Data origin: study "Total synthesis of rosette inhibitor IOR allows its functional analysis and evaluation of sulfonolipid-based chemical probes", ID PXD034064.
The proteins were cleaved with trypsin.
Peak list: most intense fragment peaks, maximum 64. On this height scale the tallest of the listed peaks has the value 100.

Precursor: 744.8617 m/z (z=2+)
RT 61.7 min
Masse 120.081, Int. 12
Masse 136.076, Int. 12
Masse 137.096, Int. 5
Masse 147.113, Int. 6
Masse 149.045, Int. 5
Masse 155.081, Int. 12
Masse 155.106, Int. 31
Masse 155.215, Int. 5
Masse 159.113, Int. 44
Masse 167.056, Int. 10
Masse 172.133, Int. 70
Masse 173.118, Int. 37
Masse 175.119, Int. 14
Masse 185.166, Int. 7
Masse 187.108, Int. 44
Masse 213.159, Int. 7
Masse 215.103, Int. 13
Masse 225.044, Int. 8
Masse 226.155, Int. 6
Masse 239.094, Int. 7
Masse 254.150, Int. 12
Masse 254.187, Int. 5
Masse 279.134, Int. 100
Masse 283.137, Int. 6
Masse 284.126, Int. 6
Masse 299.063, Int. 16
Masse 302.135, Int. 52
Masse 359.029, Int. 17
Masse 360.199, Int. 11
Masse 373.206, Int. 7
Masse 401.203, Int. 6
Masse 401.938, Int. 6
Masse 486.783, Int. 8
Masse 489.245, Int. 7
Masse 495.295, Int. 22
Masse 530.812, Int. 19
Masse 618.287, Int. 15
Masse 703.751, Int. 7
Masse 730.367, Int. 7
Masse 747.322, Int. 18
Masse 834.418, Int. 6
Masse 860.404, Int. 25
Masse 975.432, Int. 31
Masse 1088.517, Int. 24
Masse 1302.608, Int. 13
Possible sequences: {"SVDVLDLEEEGQR": "99%"}
Mods: none | Elemental formula: C61H101N17O26 | Calculated monoisotopic mass: 1487.7104 Da | Precursor error: -1.0 ppm | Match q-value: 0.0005 | From protein: Dynein heavy chain, cytoplasmic (PTSG_05192, F2UAS2) | Position in protein: 486-498 | Protein's organism: Salpingoeca rosetta | Residues the ladder does not order: S1-V2, G11-Q12
Fragment ions: 175.119 y1 | 360.199 y3 | 489.245 y4 | 618.287 y5 | 747.322 y6 | 860.404 y7 | 975.432 y8 | 1088.517 y9 | 1302.608 y11 | 187.108 b2 | 302.135 b3 | 401.203 b4 | 284.126 b3-H2O | 159.113 a2 | 373.206 a4